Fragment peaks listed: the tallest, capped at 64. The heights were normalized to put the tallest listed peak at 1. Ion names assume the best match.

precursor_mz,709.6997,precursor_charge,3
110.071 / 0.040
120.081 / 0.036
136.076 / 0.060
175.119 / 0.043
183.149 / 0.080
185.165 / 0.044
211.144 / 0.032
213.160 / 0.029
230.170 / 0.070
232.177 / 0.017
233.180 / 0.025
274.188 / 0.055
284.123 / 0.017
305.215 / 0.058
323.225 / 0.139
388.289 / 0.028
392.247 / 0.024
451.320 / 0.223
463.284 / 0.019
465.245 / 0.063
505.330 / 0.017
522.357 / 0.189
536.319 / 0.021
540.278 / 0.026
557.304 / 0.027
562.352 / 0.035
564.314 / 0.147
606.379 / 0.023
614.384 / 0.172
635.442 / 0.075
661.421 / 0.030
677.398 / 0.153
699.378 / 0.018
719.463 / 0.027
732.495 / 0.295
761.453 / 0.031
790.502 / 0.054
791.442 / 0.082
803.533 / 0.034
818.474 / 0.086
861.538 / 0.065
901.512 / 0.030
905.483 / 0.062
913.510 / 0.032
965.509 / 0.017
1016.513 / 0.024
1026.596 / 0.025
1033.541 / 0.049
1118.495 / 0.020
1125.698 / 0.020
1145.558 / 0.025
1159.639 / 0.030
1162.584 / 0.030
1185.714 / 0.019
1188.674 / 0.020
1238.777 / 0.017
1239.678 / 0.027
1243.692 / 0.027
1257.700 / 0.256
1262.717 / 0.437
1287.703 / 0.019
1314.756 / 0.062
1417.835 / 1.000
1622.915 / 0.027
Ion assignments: 451.320 y1; 614.384 y2; 761.453 y3; 818.474 y4; 965.509 y5; 465.245 b1; 564.314 b2; 677.398 b3; 791.442 b4; 905.483 b5; 1033.541 b6; 1162.584 b7; 901.512 y5-CH4SO; 1016.513 b6-NH3; 1145.558 b7-NH3; 536.319 a2; 120.081 imm F; 136.076 imm Y; 305.215 intact tag
Likeliest peptide: [TMTpro]-C[Carbamidomethyl]VINNQEM[Oxidation]GFYK[TMTpro] - high
PTMs: a TMTpro tag on the N-terminus, carbamidomethylation on C1, oxidation on M8 and a TMTpro tag on K12
Elemental formula: C81[13C]14H149N19[15N]4O27S2
Precursor error: -0.6 ppm
Explained intensity: 27%
Backbone bonds with an ion: 11 of 11
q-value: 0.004
Protein match: Spectrin beta chain (Sptbn1, A6JQC5)

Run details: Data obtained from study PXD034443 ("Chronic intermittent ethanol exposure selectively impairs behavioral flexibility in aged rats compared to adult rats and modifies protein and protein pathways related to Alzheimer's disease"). Derived from Rattus norvegicus. Conditions of this sample: material: hippocampus; time: young adult (8 weeks old at start); tmt mix: ethanol gavage and water gavage rats; fraction: 5. For digestion, trypsin was used. Analysis was carried out on Q Exactive HF.